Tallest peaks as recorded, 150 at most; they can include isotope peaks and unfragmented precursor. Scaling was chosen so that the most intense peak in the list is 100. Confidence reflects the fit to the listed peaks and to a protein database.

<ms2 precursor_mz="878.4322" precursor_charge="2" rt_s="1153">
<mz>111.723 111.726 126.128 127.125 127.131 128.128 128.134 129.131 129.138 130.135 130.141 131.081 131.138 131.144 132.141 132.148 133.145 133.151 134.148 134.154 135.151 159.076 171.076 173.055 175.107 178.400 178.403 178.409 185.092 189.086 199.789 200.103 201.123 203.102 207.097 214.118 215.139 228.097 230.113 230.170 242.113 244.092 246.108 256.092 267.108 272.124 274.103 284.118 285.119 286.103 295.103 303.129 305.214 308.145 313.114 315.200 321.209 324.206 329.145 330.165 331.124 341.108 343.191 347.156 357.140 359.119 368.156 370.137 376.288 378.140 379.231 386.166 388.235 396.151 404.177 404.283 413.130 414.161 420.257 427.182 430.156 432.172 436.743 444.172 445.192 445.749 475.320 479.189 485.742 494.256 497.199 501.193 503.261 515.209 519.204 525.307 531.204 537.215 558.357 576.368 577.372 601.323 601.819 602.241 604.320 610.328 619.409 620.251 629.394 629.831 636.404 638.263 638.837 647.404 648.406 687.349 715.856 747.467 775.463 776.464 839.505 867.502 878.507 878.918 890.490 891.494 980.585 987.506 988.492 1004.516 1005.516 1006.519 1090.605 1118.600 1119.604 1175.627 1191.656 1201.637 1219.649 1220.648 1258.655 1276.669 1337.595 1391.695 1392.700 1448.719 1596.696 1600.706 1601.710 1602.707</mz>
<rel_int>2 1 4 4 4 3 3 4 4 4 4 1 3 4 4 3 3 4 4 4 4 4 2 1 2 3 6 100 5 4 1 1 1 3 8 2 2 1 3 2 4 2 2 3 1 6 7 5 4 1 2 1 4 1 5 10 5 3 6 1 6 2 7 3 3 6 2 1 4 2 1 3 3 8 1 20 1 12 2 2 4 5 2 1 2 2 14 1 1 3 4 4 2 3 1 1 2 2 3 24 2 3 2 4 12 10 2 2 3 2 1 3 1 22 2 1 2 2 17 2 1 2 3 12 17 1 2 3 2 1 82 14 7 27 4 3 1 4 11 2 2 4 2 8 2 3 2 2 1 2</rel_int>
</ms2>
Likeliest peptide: (tmtpro)-VATAQDDITGDGTTS
Certainty: near certain
Also possible: -
PTMs: a TMTpro tag on the N-terminus | Chemical formula: C65[13C]7H119N17[15N]2O31 | Monoisotopic mass: 1754.8495 Da | Backbone bonds with an ion: 13 of 14 | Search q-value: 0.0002 | Protein: T-complex protein 1 subunit zeta (CCT6A, P40227) | Termini: one end was not made by the enzyme
Labelled peaks: y2 = 207.097, y3 = 308.145, y6 = 537.215, y7 = 638.263, b1 = 404.283, b2 = 475.320, b3 = 576.368, b4 = 647.404, b5 = 775.463, b6 = 890.490, b7 = 1005.516, b8 = 1118.600, b9 = 1219.649, b10 = 1276.669, b11 = 1391.695, b12 = 1448.719, y2-H2O = 189.086, y4-H2O = 347.156, y6-H2O = 519.204, y7-H2O = 620.251, b3-H2O = 558.357, b4-H2O = 629.394, b7-H2O = 987.506, b7-NH3 = 988.492, b9-H2O = 1201.637, b10-H2O = 1258.655, a1 = 376.288, a4 = 619.409, a5 = 747.467, a8 = 1090.605, a9 = 1191.656, int(TG-CO) = 131.081, int(TG) = 159.076, int(GD) = 173.055, int(TT-CO) = 175.107, int(TT-H2O) = 185.092, int(AQ) = 200.103, int(TT) = 203.102, int(IT) = 215.139, int(QD) = 244.092, int(TGD-H2O) = 256.092, int(TGD) = 274.103, int(DIT) = 330.165, int(TGDG) = 331.124, int(QDD) = 359.119, int(AQDD) = 430.156, int(DDIT) = 445.192, tag ion = 305.214, reporter = 126.128, reporter = 127.125, reporter = 127.131, reporter = 128.128, reporter = 128.134, reporter = 129.131, reporter = 129.138, reporter = 130.135, reporter = 130.141, reporter = 131.138, reporter = 131.144, reporter = 132.141, reporter = 132.148, reporter = 133.145, reporter = 133.151, reporter = 134.148, reporter = 134.154, reporter = 135.151, b3 13C = 577.372, b4 13C = 648.406, b5 13C = 776.464, b6 13C = 891.494, b7 13C = 1006.519, b8 13C = 1119.604, b9 13C = 1220.648, b11 13C = 1392.700

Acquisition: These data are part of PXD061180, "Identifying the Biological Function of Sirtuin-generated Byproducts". The analysed material came from Homo sapiens. Sample conditions: strain: HCT116; material: cell lysate; extract: soluble fraction after 48-58 °C heat gradient; multiplexed treatments: water control, O-acetyl-ADP-ribose, ADP-ribose, nicotinamide, NAD, AMP (1 mM each). Protease: trypsin. The instrument in this experiment was Orbitrap Fusion Lumos; ions were fragmented by HCD.